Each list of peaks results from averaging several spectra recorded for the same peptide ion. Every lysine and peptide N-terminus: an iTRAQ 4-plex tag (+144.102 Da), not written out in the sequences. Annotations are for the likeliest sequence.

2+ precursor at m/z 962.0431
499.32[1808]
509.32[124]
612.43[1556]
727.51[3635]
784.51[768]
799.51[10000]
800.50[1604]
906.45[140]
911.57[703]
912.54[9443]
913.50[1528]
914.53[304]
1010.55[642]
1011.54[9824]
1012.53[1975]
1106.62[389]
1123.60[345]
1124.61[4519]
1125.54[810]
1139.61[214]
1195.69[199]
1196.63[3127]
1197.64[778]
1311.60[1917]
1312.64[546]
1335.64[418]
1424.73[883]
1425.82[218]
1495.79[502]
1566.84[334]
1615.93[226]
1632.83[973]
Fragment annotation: b4 (499.32); b5 (612.43); b6 (727.51); b7 (784.51); y7 (799.51); y7+i (800.50); b8 (912.54); b8+i (913.50); y9 (1011.54); y9+i (1012.53); b10-H2O (1106.62); b10 (1124.61); b10+i (1125.54); y10 (1139.61); y11 (1196.63); y11+i (1197.64); y12 (1311.60); y12+i (1312.64); b13 (1335.64); y13 (1424.73); y13+i (1425.82); y14 (1495.79); y15 (1566.84); b16-NH3 (1615.93); b16 (1632.83)
Candidate: LVAAIDGQPDPGGPTVK [very strong]
Explained intensity: 96%; Cleavages seen: 10 of 16; From protein: UPF0603 protein At1g54780, chloroplastic (At1g54780, Q9ZVL6); Protein positions: 222-238; Species: Arabidopsis thaliana; Residues whose order the peaks leave open: L1-V2, P9-D10, P11-G13, P14-V16

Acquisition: Sampled organism(s): Arabidopsis thaliana. Fragmentation type: CID. Expect fragment mass errors of up to 0.5 m/z.